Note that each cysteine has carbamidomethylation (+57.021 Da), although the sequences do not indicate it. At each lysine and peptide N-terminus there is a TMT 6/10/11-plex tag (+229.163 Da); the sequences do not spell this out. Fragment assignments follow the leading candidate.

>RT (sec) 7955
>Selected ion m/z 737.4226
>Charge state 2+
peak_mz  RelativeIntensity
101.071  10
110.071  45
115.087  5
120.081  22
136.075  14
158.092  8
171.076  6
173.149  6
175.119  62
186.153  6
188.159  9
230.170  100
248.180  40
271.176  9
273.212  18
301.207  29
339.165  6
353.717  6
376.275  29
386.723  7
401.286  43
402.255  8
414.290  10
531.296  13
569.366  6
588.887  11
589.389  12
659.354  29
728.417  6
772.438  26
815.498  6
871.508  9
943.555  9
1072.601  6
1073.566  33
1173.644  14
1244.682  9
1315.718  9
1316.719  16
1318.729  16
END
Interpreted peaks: 175.119 -> y1+ +R; 401.286 -> y3+ +IL; 815.498 -> y7+; 943.555 -> y8+ +Q; 1072.601 -> y9+ +E; 1173.644 -> y10+ +T; 301.207 -> b1+ +A; 402.255 -> b2+ +T; 531.296 -> b3+ +E; 659.354 -> b4+ +Q; 772.438 -> b5+ +L; 871.508 -> b6+ +V; 1073.566 -> b8+ +SD; 158.092 -> y1-NH3+; 271.176 -> y2-NH3+; 273.212 -> a1+; 728.417 -> parent-H2O++; 101.071 -> Q immonium; 230.170 -> tag ion
Peptide matches:
1) ATEQLVSDILR, 0.99
PTMs: only the fixed ones; Theoretical neutral mass: 1472.8401 Da; Precursor error: -6.4 ppm; Cleavages seen: 8 of 10; Taxon: Mus musculus; Order taken from the database: S7-D8

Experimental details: The sample analysed here came from Mus musculus. Sample conditions: material: primary lung fibroblasts; tmt channels: control, hypoosmotic, hyperosmotic, low temperature, high temperature (duplicates) mixed in one run. Digestion of the proteins employed trypsin. For these measurements the instrument was Q Exactive and fragmentation was done by HCD.